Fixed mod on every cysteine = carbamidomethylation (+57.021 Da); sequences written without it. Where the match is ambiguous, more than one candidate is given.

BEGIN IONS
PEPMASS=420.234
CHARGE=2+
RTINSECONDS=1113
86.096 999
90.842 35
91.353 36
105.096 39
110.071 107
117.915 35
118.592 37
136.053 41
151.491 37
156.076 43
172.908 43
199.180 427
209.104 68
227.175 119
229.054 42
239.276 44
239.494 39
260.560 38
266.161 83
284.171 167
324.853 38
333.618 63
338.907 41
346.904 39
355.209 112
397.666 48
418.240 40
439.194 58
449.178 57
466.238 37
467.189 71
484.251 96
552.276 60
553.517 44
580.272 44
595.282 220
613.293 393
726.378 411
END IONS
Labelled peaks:
284.171  y2 +HK
355.209  y3 +A
484.251  y4 +E
613.293  y5 +E
726.378  y6 +L
227.175  b2 +IL
266.161  y2-H2O
466.238  y4-H2O
595.282  y5-H2O
199.180  a2
209.104  int(AH)
467.189  int(EEAH)
86.096  imm L/I
110.071  imm H
Possible peptides:
  ILEEAHK, 0.99
PTMs: none
Calculated mass: 838.4549 Da
Explained intensity: 76%

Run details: Species of origin: Prevotella intermedia ATCC 25611 = DSM 20706. Experimental condition: strain: ATCC 25611. The peptides result from digestion with trypsin. Acquired on Orbitrap Fusion Lumos.